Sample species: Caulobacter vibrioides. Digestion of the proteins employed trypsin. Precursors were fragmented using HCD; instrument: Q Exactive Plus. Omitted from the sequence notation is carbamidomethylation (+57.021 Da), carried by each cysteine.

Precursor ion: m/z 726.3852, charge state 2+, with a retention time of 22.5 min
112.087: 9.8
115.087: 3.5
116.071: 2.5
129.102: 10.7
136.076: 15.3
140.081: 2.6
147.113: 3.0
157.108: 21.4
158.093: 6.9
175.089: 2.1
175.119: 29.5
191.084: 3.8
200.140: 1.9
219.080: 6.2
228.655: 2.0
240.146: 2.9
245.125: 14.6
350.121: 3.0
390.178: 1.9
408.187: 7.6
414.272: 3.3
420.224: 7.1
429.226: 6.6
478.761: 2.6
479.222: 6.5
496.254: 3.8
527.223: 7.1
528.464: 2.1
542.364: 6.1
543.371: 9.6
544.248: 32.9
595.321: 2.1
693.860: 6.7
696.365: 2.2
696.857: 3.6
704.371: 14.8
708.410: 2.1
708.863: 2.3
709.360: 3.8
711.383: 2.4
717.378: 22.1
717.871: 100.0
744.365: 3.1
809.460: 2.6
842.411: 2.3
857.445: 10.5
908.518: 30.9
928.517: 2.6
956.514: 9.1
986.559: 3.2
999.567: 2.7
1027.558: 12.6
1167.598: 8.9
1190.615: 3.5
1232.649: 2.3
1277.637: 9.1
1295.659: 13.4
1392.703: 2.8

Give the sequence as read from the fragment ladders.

The precursor ion (m/z 726.3852, charge 2+) has a neutral mass of 1450.756 Da.

y series, C-terminal end first, starting from the mass of water plus a proton (19.018):
y1 175.119: +156.101 = R
y ion 496.254: +321.135 = a stretch that the mass alone does not identify
y ion 595.321: +99.067 = V
y ion 708.410: +113.089 = L/I
y ion 809.460: +101.050 = T
y ion 908.518: +99.058 = V
y ion 1167.598: +259.080 = maybe C(+57.02) + V, or M + Q; order not shown
y ion 1295.659: +128.061 = Q
Whole peptide (MH+) minus the last y ion: 156.10 = R

b ladder (N-terminus first), start = proton (1.007):
b ion 429.226: +428.219 = a stretch that the mass alone does not identify
b ion 544.248: +115.022 = D
b ion 744.365: +200.117 = maybe L/I + S, or T + V; order not shown
b ion 857.445: +113.080 = L/I
b ion 956.514: +99.069 = V
b ion 1027.558: +71.044 = A
b ion 1190.615: +163.057 = Y
b ion 1277.637: +87.022 = S
What is left from the last b ion to MH+ less water: 156.12 = R

The complement of y 1167.598 lies 144.05 from b 429.226: maybe G + S; order not shown

Partial sequence: RQ<144.05>DVTLVAYSR. Each L may be isoleucine.

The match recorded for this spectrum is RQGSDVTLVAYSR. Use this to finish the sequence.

GS weighs 144.053, for the gap of 144.05.
Whole peptide: calculated 1450.753 Da, measured 1450.756.

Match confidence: 99%
Marked peaks: 717.87 is precursor-NH3(2+); 544.25 is b_5; 908.52 is y_8; 175.12 is y_1; 717.38 is precursor-H2O(2+); 157.11 is y_1-H2O; 136.08 is immonium Y; 245.13 is y_2-NH3; 1295.66 is y_12; 1027.56 is b_10; 857.45 is b_8; 112.09 is immonium R-NH3; 956.51 is b_9; 1277.64 is b_12; 1167.60 is y_11; 408.19 is y_3-NH3; 420.22 is b_8-H2O(2+); 527.22 is b_5-NH3; 158.09 is y_1-NH3; 429.23 is b_4; 479.22 is y_4-NH3; 496.25 is y_4; 1190.62 is b_11; 744.37 is b_7; 809.46 is y_7; 478.76 is b_9(2+); 928.52 is a_9; 708.41 is y_6; 595.32 is y_5